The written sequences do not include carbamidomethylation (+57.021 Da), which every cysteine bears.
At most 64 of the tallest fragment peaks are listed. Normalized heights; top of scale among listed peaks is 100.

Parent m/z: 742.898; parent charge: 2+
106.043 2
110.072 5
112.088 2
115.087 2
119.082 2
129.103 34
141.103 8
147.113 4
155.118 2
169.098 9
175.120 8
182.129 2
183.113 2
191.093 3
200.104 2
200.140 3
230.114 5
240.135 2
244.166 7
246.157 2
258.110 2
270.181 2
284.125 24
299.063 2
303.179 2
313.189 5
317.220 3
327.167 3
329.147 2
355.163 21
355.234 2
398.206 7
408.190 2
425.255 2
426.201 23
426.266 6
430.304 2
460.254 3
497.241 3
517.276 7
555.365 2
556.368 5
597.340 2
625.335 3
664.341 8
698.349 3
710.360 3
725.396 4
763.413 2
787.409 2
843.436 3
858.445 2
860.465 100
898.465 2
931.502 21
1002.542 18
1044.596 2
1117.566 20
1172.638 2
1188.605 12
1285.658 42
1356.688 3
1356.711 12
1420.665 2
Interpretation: KAPADAAPVFGPSTR [secure, 99%]
Chemical formula: C66H105N19O20; Theoretical neutral mass: 1483.7783 Da; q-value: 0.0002; Organism: Streptomyces rimosus; Measured neutral mass: 1483.781 Da; Stretches of unproven order: P12-T14
Fragment ions: 112.088 -> imm. R-NH3 | 141.103 -> AP-CO internal | 169.098 -> AP internal | 175.120 -> y1 | 182.129 -> b2-H2O | 183.113 -> b2-NH3 | 200.140 -> b2 | 240.135 -> APA internal | 258.110 -> ADA internal | 284.125 -> PAD internal | 329.147 -> ADAA internal | 355.163 -> APAD internal | 426.201 -> PADAA internal | 460.254 -> y4 | 517.276 -> y5 | 597.340 -> a7 | 625.335 -> b7 | 664.341 -> y6 | 763.413 -> y7 | 843.436 -> y8-NH3 | 860.465 -> y8 | 931.502 -> y9 | 1002.542 -> y10 | 1117.566 -> y11 | 1188.605 -> y12 | 1285.658 -> y13 | 1356.688 -> y14

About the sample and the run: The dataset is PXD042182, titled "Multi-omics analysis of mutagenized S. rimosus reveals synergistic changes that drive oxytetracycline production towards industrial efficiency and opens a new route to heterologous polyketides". The sample comes from Streptomyces rimosus subsp. rimosus. Enzymatic digestion was performed using trypsin. Mass spectrometer: Q Exactive HF. Fragments with a clear isotope pattern were recalculated as singly charged ions.